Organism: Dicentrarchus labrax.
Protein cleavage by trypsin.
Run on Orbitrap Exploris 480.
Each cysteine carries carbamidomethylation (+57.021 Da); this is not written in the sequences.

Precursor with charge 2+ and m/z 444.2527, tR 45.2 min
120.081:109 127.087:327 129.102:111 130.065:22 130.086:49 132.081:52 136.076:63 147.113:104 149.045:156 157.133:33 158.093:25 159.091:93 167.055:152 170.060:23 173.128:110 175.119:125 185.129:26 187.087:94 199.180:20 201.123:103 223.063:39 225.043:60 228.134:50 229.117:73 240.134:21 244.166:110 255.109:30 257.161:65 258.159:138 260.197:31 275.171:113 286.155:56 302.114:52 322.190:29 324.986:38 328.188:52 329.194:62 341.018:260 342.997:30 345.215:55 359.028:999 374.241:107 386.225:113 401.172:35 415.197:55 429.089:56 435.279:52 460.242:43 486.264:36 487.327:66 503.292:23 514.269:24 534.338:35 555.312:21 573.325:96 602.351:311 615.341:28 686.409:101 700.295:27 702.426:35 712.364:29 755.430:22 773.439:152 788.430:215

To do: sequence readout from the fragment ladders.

The precursor ion at m/z 444.2527 carries charge 2+, so its neutral mass is 886.491 Da.

y-ion series, C-terminus onward, starting at 19.018 (water plus a proton):
y1 147.113: +128.095 = K
y2 275.171: +128.058 = Q
y3 374.241: +99.070 = V
y4 487.327: +113.086 = L/I
y5 602.351: +115.024 = D
y6 788.430: +186.079 = W
Interval from the last y ion to the full peptide (MH+): 99.07 = V

We read the b series from the N-terminus, starting from a proton (1.007):
b2 286.155: +285.148 = a gap consistent with E + R, or V + W
b4 514.269: +228.114 = a gap consistent with D + L/I, or E + V
Subtract the last b ion from the whole peptide (MH+, less water): 355.22 = an unassigned stretch

The peptide matched here is VWDIVQK; its mass is calculated as 886.491 Da. Caveat: nothing in these steps tells L from I.

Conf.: 0.99
Matched peaks:
147.113: y1 +K
275.171: y2 +Q
374.241: y3 +V
487.327: y4 +I
244.166: y4++
602.351: y5 +D
788.430: y6 +W
286.155: b2 +VW
514.269: b4 +DI
129.102: y1-H2O
130.086: y1-NH3
257.161: y2-H2O
258.159: a2
328.188: internal DIV
415.197: internal WDI
159.091: immonium W